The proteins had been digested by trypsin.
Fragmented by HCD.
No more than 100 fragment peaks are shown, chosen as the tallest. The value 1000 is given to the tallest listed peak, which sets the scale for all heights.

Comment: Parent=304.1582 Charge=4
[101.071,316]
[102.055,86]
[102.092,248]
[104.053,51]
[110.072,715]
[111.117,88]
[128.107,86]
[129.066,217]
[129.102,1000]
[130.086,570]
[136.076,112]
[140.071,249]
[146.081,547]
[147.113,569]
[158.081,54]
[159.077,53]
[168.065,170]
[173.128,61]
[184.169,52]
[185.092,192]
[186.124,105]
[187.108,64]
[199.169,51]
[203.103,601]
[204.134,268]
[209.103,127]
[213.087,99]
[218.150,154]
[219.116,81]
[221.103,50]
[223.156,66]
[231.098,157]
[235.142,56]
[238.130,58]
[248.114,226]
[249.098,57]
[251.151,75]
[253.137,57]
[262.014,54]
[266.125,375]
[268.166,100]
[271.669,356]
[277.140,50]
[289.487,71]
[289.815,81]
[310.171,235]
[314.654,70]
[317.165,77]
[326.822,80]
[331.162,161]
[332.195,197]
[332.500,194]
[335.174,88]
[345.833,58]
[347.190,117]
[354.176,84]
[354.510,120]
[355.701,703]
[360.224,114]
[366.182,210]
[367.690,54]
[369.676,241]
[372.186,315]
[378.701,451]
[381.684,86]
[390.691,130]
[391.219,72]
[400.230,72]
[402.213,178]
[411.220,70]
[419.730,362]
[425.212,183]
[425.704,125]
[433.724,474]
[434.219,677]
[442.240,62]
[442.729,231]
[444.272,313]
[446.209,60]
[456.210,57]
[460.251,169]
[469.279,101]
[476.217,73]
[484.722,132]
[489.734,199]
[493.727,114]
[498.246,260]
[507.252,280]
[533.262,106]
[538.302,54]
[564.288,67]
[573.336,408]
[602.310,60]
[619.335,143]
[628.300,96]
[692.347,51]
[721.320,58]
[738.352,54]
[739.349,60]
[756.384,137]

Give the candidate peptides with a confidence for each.
VTEQHRQMGK, 99%

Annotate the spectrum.
147.11: y1, 204.13: y2, 335.17: y3, 619.34: y5, 310.17: y5++, 378.70: y6++, 442.73: y7++, 507.25: y8++, 372.19: y9+++, 129.10: y1-H2O, 130.09: y1-NH3, 186.12: y2-H2O, 187.11: y2-NH3, 317.17: y3-H2O, 446.21: y4-NH3, 602.31: y5-NH3, 434.22: y7-NH3++, 498.25: y8-H2O++, 173.13: a2, 101.07: imm. Q, 102.06: imm. E, 104.05: imm. M, 110.07: imm. H

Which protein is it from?
Insulin-like growth factor-binding protein 2 (IGFBP2, P18065), residues 195 to 204.

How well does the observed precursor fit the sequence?
That is an error of +0.3 ppm, since the calculated m/z is 304.1581.

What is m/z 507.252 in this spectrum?
The ion y8++ gives the peak at m/z 507.252; it corresponds to the last 8 residues (EQHRQMGK), charge 2+.